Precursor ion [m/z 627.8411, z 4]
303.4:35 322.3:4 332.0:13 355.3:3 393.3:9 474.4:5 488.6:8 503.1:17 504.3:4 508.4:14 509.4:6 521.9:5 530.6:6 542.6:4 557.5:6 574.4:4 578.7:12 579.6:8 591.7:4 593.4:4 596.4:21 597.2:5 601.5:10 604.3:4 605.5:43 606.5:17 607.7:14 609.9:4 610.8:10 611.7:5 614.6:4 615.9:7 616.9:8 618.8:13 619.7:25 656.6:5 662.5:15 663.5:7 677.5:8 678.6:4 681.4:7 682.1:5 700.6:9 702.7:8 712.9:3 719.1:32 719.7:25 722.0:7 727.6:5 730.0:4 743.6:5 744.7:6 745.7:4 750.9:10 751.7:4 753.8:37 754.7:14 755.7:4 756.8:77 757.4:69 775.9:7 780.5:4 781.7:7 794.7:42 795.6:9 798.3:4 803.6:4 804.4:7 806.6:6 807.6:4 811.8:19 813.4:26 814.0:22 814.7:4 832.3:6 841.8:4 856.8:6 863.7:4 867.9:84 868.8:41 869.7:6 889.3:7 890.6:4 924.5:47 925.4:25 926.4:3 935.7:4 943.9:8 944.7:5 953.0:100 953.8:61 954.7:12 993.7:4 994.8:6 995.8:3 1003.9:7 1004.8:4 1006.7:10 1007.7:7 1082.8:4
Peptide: AGIILHPTSLPGPHGIGDLGPDAFR
Match probability: 99%
Runners-up: -
Mods: none
Observed mass: 2507.335 Da
Identified fragments:
322.3,y2
393.3,y3
508.4,y4
662.5,y6
332.0,y6(2+)
753.8,y15(2+)
719.1,y21(3+)
756.8,y22(3+)
813.4,y24(3+)
355.3,b4
702.7,b7
803.6,b8
1003.9,b10
867.9,b18(2+)
924.5,b19(2+)
303.4,b6(2+) or y5(2+)
605.5,y5 or b6
953.0,y19(2+) or b20(2+)
509.4,y4 M+1
663.5,y6 M+1
1004.8,b10 M+1

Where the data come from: The material is from Selaginella moellendorffii. Digestion of the proteins employed trypsin. Data were collected on Orbitrap Fusion Lumos. Expect fragment mass errors of up to 0.5 m/z.